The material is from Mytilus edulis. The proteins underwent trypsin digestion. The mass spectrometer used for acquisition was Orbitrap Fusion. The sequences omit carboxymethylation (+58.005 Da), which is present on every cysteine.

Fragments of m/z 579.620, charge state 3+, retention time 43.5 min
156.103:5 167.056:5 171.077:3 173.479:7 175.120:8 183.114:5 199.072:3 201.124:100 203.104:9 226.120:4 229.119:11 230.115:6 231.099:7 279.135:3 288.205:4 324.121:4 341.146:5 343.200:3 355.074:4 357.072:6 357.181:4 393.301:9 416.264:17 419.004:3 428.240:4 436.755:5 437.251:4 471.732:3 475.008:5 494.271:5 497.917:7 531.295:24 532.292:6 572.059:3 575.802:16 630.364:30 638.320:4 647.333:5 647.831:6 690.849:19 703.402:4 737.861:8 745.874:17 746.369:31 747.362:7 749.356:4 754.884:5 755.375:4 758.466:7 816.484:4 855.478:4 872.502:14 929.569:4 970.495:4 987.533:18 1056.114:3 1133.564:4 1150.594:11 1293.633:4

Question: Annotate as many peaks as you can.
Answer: 175.12 = y1; 201.12 = a2; 203.10 = internal-SE[Methyl]-CO; 229.12 = b2; 231.10 = internal-SE[Methyl]; 288.21 = y2; 343.20 = internal-KVD; 357.18 = b3; 416.26 = y3; 428.24 = y7-NH3²⁺; 436.76 = y7²⁺; 494.27 = y8²⁺; 531.30 = y4; 575.80 = y9²⁺; 630.36 = y5; 638.32 = y10-H2O²⁺; 647.33 = y10²⁺; 647.83 = y10²⁺ 13C; 690.85 = y11²⁺; 745.87 = y12-H2O²⁺; 746.37 = y12-NH3²⁺; 754.88 = y12²⁺; 758.47 = y6; 855.48 = y7-NH3; 872.50 = y7; 970.50 = y8-NH3; 987.53 = y8; 1133.56 = y9-NH3; 1150.59 = y9

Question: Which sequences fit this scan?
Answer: {"DIQSE[Methyl]YDNKVDQLR": "90%"}

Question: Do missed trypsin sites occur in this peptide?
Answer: 1 left uncut: after K9.

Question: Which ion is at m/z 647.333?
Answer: m/z: 647.333 | Ion: y10²⁺ | Description: the last 10 residues (EYDNKVDQLR), charge 2+